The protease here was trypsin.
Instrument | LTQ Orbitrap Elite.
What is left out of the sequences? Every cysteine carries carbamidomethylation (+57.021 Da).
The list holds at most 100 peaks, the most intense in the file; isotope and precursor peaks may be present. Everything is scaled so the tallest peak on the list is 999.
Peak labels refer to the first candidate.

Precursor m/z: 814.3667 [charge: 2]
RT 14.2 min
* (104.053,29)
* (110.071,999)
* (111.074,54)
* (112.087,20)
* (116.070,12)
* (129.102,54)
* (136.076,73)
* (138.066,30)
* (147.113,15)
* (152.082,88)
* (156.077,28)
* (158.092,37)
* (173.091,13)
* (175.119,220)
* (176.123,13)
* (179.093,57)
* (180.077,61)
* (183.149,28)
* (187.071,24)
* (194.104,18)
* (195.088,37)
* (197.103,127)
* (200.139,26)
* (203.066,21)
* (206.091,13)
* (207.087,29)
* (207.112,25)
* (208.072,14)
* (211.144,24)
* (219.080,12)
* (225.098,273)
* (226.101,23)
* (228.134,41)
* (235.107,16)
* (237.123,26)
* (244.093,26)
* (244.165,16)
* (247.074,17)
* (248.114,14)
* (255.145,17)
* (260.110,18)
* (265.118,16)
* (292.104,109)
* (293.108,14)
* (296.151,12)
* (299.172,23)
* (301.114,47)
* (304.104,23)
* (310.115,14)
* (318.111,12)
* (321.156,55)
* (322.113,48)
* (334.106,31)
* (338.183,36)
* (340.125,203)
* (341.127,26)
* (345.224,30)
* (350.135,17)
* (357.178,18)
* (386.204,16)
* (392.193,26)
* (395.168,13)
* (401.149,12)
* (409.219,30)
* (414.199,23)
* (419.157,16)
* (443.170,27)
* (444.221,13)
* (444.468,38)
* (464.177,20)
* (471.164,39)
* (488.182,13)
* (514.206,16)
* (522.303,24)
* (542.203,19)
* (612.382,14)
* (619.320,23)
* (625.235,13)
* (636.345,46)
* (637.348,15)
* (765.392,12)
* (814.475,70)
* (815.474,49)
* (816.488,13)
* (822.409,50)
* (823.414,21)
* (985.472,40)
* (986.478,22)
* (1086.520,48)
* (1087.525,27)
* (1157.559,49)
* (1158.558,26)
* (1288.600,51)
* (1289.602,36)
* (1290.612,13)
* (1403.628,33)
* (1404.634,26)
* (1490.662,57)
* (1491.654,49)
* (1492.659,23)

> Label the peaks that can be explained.
104.053 (immonium M) | 110.071 (immonium H) | 111.074 (immonium H iso1) | 112.087 (immonium R-NH3) | 136.076 (immonium Y) | 158.092 (y1-NH3) | 173.091 (internal AT) | 175.119 (y1) | 176.123 (y1 iso1) | 187.071 (internal GE) | 197.103 (a2) | 200.139 (internal NL-CO) | 203.066 (internal SD) | 207.087 (b2-H2O) | 207.112 (internal AY-CO) | 219.080 (internal DM-CO) | 225.098 (b2) | 226.101 (b2 iso1) | 228.134 (internal NL) | 235.107 (internal AY) | 237.123 (internal TY-CO) | 244.093 (internal EN) | 247.074 (internal DM) | 265.118 (internal TY) | 299.172 (internal NLA) | 301.114 (internal GEN) | 318.111 (internal DMA) | 321.156 (y2-NH3) | 322.113 (b3-H2O) | 334.106 (internal SDM) | 338.183 (y2) | 340.125 (b3) | 341.127 (b3 iso1) | 350.135 (internal YGE) | 357.178 (internal ENL) | 392.193 (y3-NH3) | 409.219 (y3) | 414.199 (internal GENL) | 419.157 (internal DMAT) | 443.170 (a4) | 464.177 (internal YGEN) | 471.164 (b4) | 514.206 (a5) | 522.303 (y4) | 542.203 (b5) | 619.320 (y5-NH3) | 625.235 (b6-H2O) | 636.345 (y5) | 637.348 (y5 iso1) | 765.392 (y6) | 822.409 (y7) | 823.414 (y7 iso1) | 985.472 (y8) | 986.478 (y8 iso1) | 1086.520 (y9) | 1087.525 (y9 iso1) | 1157.559 (y10) | 1158.558 (y10 iso1) | 1288.600 (y11) | 1289.602 (y11 iso1) | 1290.612 (y11 iso2) | 1403.628 (y12) | 1404.634 (y12 iso1) | 1490.662 (y13) | 1491.654 (y13 iso1) | 1492.659 (y13 iso2)

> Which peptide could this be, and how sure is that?
HSDMATYGENLAYR
Chance of being right: 99%
Close rivals: none found